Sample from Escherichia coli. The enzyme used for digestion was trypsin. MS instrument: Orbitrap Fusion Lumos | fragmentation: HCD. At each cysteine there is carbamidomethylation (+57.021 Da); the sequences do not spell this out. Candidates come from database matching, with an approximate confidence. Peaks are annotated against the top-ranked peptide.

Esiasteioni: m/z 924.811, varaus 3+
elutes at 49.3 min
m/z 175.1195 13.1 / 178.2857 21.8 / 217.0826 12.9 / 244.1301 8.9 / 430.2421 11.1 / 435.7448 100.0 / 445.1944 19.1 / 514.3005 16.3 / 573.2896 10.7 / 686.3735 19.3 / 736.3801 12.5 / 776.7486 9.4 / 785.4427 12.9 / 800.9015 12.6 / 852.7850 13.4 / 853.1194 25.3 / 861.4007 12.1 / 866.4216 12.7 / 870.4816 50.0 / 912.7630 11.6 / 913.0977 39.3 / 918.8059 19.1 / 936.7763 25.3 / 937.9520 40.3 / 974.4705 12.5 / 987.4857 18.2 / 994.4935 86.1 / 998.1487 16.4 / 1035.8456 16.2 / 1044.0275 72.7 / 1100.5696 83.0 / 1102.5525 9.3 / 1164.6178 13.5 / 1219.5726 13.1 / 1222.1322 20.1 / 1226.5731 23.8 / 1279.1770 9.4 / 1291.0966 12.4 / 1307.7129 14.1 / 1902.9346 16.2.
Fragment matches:
175.12 → y1 +R
870.48 → y7
435.74 → y7^2
736.38 → y13^2
800.90 → y14^2 +E
866.42 → y15^2 +M
937.95 → y16^2 +E[Methyl]
994.49 → y17^2 +I
1044.03 → y18^2 +V
1100.57 → y19^2 +L
1164.62 → y20^2 +K
1222.13 → y21^2 +D
852.79 → y22^3 +L
217.08 → b2 +TD
445.19 → b4 +LD
573.29 → b5 +K
686.37 → b6 +L
785.44 → b7 +V
1902.93 → b17
918.81 → precursor-H2O^3
244.13 → internal DK
853.12 → y22^3 13C
Matches:
1. TDLDKLVIE[Methyl]METNGTIDPEEAIRR (confidence 90%)
Modifications: methylation on E9
Elemental formula: C117H198N32O43S
Share of listed intensity explained: 70%
Backbone bonds with an ion: 12 of 23
Protein: DNA-directed RNA polymerase subunit alpha (rpoA, P0A7Z6)
Neutral mass: 2771.411 Da
Order not shown by the fragments: T1-D2, T12-D17, P18-R23